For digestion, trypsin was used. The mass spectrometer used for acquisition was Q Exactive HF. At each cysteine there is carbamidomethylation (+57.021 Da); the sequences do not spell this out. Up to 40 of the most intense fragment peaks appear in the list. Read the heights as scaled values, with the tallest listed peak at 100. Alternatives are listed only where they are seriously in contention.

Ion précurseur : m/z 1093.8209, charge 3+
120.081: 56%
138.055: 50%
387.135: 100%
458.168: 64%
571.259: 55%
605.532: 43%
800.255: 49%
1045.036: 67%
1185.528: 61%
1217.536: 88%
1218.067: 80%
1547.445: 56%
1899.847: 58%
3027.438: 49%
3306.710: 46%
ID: CPEALFQPSFLGM(ox)ESCGLHETTYNSIM(ox)K
Confidence in the match: possible
Precursor neutral mass: 3278.441 Da
Annotated peaks: Imm-F (120.081); b3 (387.135); b4 (458.168); b5 (571.259); y21^2 (1217.536)